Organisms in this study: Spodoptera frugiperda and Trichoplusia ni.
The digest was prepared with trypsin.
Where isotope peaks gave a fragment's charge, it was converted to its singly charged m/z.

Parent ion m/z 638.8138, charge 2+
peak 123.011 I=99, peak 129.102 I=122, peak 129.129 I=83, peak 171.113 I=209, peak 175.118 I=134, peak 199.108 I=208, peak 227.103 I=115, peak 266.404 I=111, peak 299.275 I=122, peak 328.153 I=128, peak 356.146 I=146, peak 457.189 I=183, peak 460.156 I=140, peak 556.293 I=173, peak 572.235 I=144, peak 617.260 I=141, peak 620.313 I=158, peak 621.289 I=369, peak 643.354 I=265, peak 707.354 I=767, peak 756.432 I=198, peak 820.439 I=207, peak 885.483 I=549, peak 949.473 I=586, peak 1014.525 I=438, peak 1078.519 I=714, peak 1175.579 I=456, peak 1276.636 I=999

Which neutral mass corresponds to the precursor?
1275.613 Da, i.e. (m/z − 1.00728) × 2.

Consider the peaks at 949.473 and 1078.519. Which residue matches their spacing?
Gap of 129.046 observed, consistent with residue mass 129.043 for glutamate (E).

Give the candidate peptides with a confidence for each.
- TPEELSQM(ox)GIR - high

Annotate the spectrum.
171.11 a2 | 175.12 y1 | 199.11 b2 | 227.10 int(PE) | 328.15 b3 | 356.15 int(PEE) | 457.19 b4 | 620.31 y5 | 643.35 y6-CH4SO | 707.35 y6 | 756.43 y7-CH4SO | 820.44 y7 | 885.48 y8-CH4SO | 949.47 y8 | 1014.53 y9-CH4SO | 1078.52 y9 | 1175.58 y10

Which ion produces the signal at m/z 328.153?
m/z 328.153: b3, the first 3 residues (TPE), charge 1+.

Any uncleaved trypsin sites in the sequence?
Count: 0.

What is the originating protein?
Uncharacterized protein LOC113505192 isoform X1 (LOC113505192, A0A7E5WTG3, Trichoplusia ni), residues 1242 to 1252.